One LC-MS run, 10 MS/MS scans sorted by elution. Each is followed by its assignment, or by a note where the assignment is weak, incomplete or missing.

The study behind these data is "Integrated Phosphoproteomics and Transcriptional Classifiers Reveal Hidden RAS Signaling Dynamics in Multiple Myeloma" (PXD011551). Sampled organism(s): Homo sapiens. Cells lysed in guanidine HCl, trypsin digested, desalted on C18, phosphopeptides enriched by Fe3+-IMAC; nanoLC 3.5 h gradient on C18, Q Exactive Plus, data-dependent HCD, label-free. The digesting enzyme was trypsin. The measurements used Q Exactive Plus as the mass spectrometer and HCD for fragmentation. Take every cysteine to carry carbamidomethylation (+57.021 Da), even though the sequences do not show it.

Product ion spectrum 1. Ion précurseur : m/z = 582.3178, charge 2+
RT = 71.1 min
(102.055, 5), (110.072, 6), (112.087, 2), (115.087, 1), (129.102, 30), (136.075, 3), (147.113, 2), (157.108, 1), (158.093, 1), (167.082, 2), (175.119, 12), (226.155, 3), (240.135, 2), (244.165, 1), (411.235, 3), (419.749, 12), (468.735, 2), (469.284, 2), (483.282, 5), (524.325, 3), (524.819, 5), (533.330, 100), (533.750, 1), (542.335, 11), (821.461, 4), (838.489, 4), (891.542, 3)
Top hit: KVPRVS[+79.9663]LER - probable
Elemental formula: C47H87N16O16P | Calculated mass: 1162.6224 Da | Share of listed intensity explained: 64% | Stretches of unproven order: K1-V2, P3-E8
Explained peaks: 102.055: imm E; 112.087: imm R-NH3; 157.108: y1-H2O; 158.093: y1-NH3; 175.119: y1; 419.749: y7-H3PO4++; 468.735: y7++; 469.284: y8-H3PO4++; 533.330: precursor-H3PO4++; 838.489: y7-H3PO4; 891.542: b8-H3PO4

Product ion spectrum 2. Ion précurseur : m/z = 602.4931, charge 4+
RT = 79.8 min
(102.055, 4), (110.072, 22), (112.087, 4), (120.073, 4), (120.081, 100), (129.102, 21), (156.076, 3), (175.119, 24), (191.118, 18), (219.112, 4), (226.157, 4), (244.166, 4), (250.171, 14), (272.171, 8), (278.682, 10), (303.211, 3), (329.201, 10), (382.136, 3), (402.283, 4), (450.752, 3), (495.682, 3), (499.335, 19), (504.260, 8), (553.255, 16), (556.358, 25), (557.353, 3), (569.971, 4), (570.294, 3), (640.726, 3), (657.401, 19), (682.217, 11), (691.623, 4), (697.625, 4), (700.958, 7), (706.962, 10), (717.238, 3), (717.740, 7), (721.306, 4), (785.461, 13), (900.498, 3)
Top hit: no confident match

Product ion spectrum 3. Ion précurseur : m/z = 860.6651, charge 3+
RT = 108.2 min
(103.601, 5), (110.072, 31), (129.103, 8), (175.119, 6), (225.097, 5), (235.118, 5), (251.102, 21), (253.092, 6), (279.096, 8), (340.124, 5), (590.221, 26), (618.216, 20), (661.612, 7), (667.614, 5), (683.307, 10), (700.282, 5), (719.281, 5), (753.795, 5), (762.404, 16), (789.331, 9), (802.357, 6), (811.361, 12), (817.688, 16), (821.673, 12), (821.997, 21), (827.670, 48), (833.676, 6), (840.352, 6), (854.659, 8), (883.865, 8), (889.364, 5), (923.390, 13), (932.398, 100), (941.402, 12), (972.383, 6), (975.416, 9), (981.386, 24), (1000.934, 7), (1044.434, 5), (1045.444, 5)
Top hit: none found

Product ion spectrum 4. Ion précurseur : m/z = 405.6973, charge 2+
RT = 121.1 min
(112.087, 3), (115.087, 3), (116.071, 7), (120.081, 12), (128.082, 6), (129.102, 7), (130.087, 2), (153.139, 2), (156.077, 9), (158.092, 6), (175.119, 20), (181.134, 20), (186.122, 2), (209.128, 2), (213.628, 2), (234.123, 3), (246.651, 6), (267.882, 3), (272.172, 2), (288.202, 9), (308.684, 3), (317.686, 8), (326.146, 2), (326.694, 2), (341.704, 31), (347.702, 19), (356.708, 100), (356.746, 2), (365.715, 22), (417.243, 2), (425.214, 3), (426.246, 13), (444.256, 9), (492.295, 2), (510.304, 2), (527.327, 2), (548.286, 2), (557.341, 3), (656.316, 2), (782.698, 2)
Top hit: KGT[+79.9663]PTAR - unlikely
Explained peaks: 112.087: imm R-NH3; 158.092: y1-NH3; 175.119: y1; 186.122: b2; 213.628: y4-H2O++; 356.708: precursor-H3PO4++; 426.246: y4-H2O; 444.256: y4

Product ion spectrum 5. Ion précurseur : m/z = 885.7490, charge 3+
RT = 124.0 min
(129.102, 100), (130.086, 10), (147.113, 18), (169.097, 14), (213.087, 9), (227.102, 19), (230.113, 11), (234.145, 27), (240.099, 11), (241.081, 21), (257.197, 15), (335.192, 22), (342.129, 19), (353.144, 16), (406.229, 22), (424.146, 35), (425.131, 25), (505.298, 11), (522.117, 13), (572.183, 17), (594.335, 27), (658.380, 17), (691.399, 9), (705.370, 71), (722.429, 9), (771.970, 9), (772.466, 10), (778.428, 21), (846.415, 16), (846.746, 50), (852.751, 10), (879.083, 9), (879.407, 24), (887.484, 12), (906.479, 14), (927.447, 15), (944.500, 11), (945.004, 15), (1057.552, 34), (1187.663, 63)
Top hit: unidentified

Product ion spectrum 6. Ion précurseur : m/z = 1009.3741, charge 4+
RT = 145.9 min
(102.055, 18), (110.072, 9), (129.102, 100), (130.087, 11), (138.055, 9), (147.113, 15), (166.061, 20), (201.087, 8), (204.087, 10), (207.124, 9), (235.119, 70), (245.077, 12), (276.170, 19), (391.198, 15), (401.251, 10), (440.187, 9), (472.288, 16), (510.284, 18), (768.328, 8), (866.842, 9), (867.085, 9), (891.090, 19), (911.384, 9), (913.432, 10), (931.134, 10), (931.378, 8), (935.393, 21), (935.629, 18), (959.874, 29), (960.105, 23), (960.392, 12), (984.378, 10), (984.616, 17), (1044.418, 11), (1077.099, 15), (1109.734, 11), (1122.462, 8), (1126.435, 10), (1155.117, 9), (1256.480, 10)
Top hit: no peptide assigned

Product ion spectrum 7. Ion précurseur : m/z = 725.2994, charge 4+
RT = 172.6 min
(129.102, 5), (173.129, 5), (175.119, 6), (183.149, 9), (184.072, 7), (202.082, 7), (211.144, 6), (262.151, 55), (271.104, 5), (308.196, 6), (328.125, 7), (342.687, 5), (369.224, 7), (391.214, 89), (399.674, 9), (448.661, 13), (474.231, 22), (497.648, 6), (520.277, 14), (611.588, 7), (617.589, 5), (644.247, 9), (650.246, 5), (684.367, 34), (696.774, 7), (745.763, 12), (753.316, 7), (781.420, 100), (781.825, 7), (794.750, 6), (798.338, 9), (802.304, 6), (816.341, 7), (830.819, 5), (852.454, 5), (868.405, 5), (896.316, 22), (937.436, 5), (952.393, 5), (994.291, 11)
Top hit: no peptide assigned

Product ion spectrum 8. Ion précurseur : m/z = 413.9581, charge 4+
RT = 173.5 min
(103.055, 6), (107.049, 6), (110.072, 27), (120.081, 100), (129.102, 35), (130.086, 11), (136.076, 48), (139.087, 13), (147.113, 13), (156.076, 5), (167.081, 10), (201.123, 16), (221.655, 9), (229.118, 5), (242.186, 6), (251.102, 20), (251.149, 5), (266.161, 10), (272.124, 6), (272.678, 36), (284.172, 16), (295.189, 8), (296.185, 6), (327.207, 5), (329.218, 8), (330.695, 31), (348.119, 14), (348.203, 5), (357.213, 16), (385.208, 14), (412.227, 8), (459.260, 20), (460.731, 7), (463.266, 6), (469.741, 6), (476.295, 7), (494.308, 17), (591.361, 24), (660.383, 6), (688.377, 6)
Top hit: LKDLFDYS[+79.9663]PPLHK - confident
Elemental formula: C75H114N17O23P | Calculated mass: 1651.8011 Da | Share of listed intensity explained: 69% | Stretches of unproven order: L1-K2, L4-S8, P10-L11
Explained peaks: 110.072: imm H; 120.081: imm F; 129.102: y1-H2O; 130.086: y1-NH3; 136.076: imm Y; 147.113: y1; 201.123: int(DL-CO); 229.118: int(DL); 242.186: b2; 251.149: int(LH); 266.161: y2-H2O; 284.172: y2; 296.185: y5++; 329.218: a3; 330.695: y6-H3PO4++; 348.203: int(PLH); 357.213: b3; 412.227: y7-H3PO4++; 469.741: y8-H3PO4++; 476.295: y4-H2O; 494.308: y4; 591.361: y5; 660.383: y6-H3PO4

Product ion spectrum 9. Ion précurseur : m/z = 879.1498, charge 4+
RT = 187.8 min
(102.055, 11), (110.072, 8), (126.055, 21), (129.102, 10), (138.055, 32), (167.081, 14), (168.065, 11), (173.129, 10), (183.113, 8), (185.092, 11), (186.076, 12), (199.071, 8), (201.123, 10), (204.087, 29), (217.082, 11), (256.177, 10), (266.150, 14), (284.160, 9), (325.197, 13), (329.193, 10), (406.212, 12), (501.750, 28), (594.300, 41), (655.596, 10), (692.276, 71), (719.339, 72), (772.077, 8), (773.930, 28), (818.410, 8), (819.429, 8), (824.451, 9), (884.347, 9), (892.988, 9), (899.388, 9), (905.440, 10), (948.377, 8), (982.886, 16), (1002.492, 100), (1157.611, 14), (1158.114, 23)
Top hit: no peptide assigned

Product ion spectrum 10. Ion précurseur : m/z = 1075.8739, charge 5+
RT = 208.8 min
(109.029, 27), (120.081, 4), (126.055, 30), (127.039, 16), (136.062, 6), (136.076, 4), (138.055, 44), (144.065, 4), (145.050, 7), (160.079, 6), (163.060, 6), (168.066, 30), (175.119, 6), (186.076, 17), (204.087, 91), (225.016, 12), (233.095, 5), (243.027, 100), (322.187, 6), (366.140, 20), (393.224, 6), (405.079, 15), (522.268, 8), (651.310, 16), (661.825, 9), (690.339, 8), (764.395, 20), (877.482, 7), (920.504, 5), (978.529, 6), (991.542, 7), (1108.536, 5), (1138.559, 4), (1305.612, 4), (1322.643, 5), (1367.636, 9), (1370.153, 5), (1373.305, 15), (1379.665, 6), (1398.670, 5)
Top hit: none found